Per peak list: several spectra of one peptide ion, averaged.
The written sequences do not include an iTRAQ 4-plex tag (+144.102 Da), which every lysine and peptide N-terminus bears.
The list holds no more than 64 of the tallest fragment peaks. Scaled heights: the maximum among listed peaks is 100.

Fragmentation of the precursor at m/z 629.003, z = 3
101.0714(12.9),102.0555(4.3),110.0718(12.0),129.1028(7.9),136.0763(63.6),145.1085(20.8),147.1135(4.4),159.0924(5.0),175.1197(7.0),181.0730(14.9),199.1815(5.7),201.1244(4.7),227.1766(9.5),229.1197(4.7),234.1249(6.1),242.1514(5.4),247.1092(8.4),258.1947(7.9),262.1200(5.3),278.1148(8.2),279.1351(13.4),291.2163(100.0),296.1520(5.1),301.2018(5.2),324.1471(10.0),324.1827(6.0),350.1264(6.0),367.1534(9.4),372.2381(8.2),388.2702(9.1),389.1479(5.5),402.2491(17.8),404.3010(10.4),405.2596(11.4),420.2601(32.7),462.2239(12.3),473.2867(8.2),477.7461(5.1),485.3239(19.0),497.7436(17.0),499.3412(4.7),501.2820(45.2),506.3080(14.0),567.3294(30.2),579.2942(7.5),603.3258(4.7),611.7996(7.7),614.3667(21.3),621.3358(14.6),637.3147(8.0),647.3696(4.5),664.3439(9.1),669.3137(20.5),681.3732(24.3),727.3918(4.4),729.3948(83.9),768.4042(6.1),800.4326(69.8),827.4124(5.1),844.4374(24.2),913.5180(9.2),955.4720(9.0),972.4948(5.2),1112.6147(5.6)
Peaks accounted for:
291.2163 y1
420.2601 y2
567.3294 y3
681.3732 y4
844.4374 y5
972.4948 y6
258.1947 b1
372.2381 b2
501.2820 b3
614.3667 b4
729.3948 b5
800.4326 b6
913.5180 b7
402.2491 y2-H2O
664.3439 y4-NH3
827.4124 y5-NH3
955.4720 y6-NH3
477.7461 y6-H2O²⁺
473.2867 a3
201.1244 internal ID-CO
229.1197 internal ID
234.1249 internal NF-CO
242.1514 internal IQ
262.1200 internal NF
278.1148 internal YN
101.0714 imm. Q
102.0555 imm. E
136.0763 imm. Y
145.1085 tag ion
Matches:
* LNEIDAIQYNFEK | very high, 99%
PTMs: only the fixed ones
Explained intensity: 67%
Bond coverage: 12 of 12
Order not fixed by the main ion series: none

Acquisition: Origin (species): Plasmodium falciparum. Fragment ions were generated by HCD.